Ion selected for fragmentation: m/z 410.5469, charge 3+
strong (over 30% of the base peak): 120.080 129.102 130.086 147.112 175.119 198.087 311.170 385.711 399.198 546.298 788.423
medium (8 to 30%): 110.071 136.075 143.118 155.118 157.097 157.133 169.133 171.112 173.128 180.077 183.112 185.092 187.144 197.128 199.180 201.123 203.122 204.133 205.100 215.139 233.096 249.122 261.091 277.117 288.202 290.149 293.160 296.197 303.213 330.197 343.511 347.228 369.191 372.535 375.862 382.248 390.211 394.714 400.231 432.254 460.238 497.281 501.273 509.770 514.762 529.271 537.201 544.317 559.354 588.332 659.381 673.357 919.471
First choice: NPVMELNEKR - 0.99
Modified residues: none
Formula: C51H88N16O17S
Calculated mass: 1228.6234 Da
Mass error: -3.7 ppm
Share of listed intensity explained: 31%
Backbone bonds with an ion: 9 of 9
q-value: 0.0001
Order not shown by the fragments: none
Peak identities:
175.119: y1
303.213: y2
432.254: y3
546.298: y4
659.381: y5
330.197: y5(2+)
788.423: y6
394.714: y6(2+)
919.471: y7
460.238: y7(2+)
509.770: y8(2+)
372.535: y9(3+)
311.170: b3
529.271: y4-NH3
385.711: y6-H2O(2+)
293.160: b3-H2O

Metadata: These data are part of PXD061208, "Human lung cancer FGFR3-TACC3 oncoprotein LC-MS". Organism(s): Homo sapiens. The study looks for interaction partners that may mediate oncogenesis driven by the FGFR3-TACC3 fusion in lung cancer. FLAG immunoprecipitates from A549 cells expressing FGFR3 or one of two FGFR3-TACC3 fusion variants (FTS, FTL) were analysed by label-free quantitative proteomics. The digest was prepared with trypsin. Instrument: Orbitrap Exploris 480, HCD.